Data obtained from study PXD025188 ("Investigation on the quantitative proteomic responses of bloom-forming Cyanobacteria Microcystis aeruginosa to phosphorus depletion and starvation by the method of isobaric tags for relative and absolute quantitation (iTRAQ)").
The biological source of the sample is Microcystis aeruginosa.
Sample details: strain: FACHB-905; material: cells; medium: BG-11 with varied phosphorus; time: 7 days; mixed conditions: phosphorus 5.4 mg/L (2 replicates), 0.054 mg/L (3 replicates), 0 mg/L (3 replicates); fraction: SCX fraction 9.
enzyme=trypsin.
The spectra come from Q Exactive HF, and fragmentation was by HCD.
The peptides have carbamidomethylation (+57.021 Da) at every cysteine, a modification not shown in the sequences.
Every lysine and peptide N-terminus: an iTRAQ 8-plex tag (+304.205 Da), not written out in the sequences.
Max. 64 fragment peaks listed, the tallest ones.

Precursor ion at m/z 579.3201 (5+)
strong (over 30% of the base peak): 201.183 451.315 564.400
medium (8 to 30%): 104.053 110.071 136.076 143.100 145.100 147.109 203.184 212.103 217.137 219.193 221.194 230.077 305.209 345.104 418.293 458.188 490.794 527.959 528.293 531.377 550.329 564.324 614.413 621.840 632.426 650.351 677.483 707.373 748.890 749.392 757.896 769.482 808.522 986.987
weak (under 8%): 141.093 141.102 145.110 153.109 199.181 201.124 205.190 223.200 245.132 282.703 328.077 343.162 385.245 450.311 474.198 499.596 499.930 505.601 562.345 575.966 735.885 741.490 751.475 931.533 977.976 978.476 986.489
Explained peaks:
- 451.315: y1 +K
- 564.400: y2 +I
- 282.703: y2 2+
- 677.483: y3 +L
- 808.522: y4 +M
- 418.293: b1 +I
- 531.377: b2 +I
- 632.426: b3 +T
- 769.482: b4 +H
- 385.245: b4 2+
- 490.794: b6 2+ +PN
- 564.324: b7 2+ +F
- 621.840: b8 2+ +N(deam)
- 650.351: b9 2+ +G
- 707.373: b10 2+ +N
- 757.896: b11 2+ +T
- 986.489: b15 2+
- 614.413: b3-H2O
- 751.475: b4-H2O
- 748.890: b11-H2O 2+
- 977.976: b15-NH3 2+
- 741.490: a4
- 212.103: internal PN
- 217.137: internal IM-CO
- 230.077: internal DN
- 245.132: internal IM
- 343.162: internal LDN
- 345.104: internal DND
- 458.188: internal LDND
- 474.198: internal PNFN(deam)
- 104.053: M immonium
- 110.071: H immonium
- 305.209: whole tag
- 749.392: b11-H2O 2+ 13C
- 978.476: b15-NH3 2+ 13C
- 986.987: b15 2+ 13C
Call: IITHPNFN(deam)GNTLDNDIMLIK (98%)
PTMs: deamidation on N8
Chemical formula: C115[13C]14H210N32[15N]2O38S
Bonds covered: 15 of 19
Protein's organism: Sus scrofa
Measured neutral mass: 2891.564 Da
Order taken from the database: P5-N6, L12-D15